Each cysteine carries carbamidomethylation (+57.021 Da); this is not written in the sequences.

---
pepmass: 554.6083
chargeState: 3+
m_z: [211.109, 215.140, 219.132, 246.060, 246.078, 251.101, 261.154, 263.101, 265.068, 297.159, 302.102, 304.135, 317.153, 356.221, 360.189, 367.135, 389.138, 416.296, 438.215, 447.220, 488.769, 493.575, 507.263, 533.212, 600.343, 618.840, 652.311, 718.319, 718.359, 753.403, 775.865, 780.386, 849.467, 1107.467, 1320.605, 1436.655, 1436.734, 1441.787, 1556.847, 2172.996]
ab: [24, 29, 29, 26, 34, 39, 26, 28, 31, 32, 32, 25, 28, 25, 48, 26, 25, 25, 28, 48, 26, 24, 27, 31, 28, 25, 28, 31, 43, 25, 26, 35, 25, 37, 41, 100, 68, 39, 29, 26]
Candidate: ILDCFGIHADTFPR, about even
Fragment assignments: 507.263 (y9(2+)), 718.319 (y12(2+)), 1320.605 (y11)

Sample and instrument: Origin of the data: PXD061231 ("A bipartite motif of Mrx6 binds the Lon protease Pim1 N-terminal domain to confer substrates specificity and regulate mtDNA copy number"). The specimen is from Saccharomyces cerevisiae. Sample details: material: mitochondria. Digestion enzyme: trypsin. Instrument used: impact II. Fragment peaks have been charge-reduced to 1+ wherever their charge could be determined.